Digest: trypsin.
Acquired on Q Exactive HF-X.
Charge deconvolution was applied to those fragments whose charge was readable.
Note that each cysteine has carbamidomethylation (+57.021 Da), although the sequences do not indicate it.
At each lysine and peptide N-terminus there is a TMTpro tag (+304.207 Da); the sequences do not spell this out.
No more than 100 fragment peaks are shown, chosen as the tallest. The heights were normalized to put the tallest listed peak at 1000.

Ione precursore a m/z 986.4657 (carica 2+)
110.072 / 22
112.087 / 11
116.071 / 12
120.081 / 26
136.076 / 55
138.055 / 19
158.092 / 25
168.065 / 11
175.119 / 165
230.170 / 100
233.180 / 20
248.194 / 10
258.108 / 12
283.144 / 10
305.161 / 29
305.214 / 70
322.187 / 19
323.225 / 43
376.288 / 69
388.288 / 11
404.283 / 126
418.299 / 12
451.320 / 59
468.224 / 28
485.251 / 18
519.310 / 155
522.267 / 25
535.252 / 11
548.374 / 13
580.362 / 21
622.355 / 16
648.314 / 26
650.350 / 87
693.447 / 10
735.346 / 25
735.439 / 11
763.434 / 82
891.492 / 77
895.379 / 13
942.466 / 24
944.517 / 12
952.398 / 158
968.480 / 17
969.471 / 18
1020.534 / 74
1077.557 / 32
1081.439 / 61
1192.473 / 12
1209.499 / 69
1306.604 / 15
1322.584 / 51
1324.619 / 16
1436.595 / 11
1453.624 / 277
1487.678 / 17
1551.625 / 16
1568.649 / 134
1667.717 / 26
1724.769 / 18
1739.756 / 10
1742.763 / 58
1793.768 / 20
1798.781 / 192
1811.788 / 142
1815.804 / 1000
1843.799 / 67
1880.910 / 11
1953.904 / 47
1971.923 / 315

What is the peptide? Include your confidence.
VDMLQEGCSYYFR 0.99

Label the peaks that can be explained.
prec 1971.923
y11 1453.624
y1 175.119
y7 952.398
b2 519.310
y12 1568.649
b1 404.283
b3 650.350
b4 763.434
b5 891.492
b6 1020.534
whole tag 305.214
a1 376.288
y9 1209.499
y8 1081.439
Y immonium 136.076
y10 1322.584
b7 1077.557
y2-NH3 305.161
y3-NH3 468.224
F immonium 120.081
y4 648.314
y5 735.346
y1-NH3 158.092
y2 322.187
y3 485.251
b10 1487.678
b9 1324.619
a3 622.355
y12-NH3 1551.625
b9-H2O 1306.604
y6 895.379
int QE 258.108
y9-NH3 1192.473
a4 735.439
R-NH3 immonium 112.087
y11-NH3 1436.595

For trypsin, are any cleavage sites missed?
Zero.